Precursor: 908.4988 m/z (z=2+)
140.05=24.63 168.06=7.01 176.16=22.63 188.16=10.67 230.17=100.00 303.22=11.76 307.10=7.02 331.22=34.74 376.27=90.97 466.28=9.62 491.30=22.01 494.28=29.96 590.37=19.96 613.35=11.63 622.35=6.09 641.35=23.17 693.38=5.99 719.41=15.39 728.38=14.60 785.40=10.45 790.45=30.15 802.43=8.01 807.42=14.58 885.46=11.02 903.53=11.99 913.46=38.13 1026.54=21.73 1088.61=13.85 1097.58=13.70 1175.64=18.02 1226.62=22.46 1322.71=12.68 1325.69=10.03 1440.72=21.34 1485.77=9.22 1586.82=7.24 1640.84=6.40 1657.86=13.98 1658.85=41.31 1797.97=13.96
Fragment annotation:
376.27 y1
491.30 y2
590.37 y3
719.41 y4
790.45 y5
903.53 y6
1088.61 y8
1175.64 y9
1322.71 y10
1485.77 y11
331.22 b1
494.28 b2
641.35 b3
728.38 b4
785.40 b5
913.46 b6
1026.54 b7
1097.58 b8
1226.62 b9
1325.69 b10
1440.72 b11
303.22 a1
466.28 a2
613.35 a3
885.46 a6
230.17 tag ion
Peptide matches:
#1 [TMT6plex]-TYFSGQIAEVDK[TMT6plex]: firm, 99%
PTMs: a TMT 6/10/11-plex tag on the N-terminus and a TMT 6/10/11-plex tag on K12
Calculated mass: 1814.9820 Da
Precursor error: +0.6 ppm
Share of listed intensity explained: 77%

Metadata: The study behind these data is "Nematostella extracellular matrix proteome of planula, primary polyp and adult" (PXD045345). The sample material stems from Nematostella vectensis. Sample details: material: decellularized mesoglea (extracellular matrix). Cleavage enzyme: trypsin. Data acquired on Q Exactive.